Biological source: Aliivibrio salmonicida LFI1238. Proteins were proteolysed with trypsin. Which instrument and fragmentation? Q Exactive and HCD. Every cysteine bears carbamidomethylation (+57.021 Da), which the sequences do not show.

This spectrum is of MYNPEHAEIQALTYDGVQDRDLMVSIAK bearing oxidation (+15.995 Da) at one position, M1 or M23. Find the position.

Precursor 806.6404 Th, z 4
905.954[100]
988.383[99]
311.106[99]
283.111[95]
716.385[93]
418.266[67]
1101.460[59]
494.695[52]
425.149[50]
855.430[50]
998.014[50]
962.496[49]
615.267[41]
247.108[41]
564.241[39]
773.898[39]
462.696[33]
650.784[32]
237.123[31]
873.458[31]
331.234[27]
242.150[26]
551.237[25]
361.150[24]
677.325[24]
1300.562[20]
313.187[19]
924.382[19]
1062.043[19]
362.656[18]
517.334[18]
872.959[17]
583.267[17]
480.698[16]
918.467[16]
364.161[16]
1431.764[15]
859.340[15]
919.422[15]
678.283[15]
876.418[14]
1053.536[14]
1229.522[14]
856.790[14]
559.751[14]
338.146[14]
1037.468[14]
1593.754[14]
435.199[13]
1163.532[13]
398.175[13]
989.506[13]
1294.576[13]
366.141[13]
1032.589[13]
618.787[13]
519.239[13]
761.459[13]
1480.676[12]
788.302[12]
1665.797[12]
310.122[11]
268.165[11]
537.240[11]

Site = M1; peptide = M[Oxidation]YNPEHAEIQALTYDGVQDRDLMVSIAK. Agreement with b2 at 311.106, y16^2+ at 905.954 and b8 at 988.383 is found for M1 but not for M23.

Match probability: 99%
Fragment assignments: {"y16^2+": 905.954, "b8": 988.383, "b2": 311.106, "a2": 283.111, "y13^2+": 716.385, "y4": 418.266, "b9": 1101.460, "b8^2+": 494.695, "b3": 425.149, "y15^2+": 855.430, "y18^2+": 998.014, "y17^2+": 962.496, "b10^2+": 615.267, "b2-CH4SO": 247.108, "internal PEHAE": 564.241, "y14^2+": 773.898, "b11^2+": 650.784, "y3": 331.234, "internal IQ": 242.150, "b9^2+": 551.237, "b3-CH4SO": 361.150, "internal PEHAEI": 677.325, "b11": 1300.562, "internal IQA": 313.187, "b8-CH4SO": 924.382, "y19^2+": 1062.043, "y5": 517.334, "internal PEH": 364.161, "y13": 1431.764, "b7": 859.340, "y19-NH3^2+": 1053.536, "b10": 1229.522, "internal EHA": 338.146, "b9-CH4SO": 1037.468, "internal PEHA": 435.199, "y18-NH3^2+": 989.506, "y9": 1032.589, "y7": 761.459, "b6": 788.302}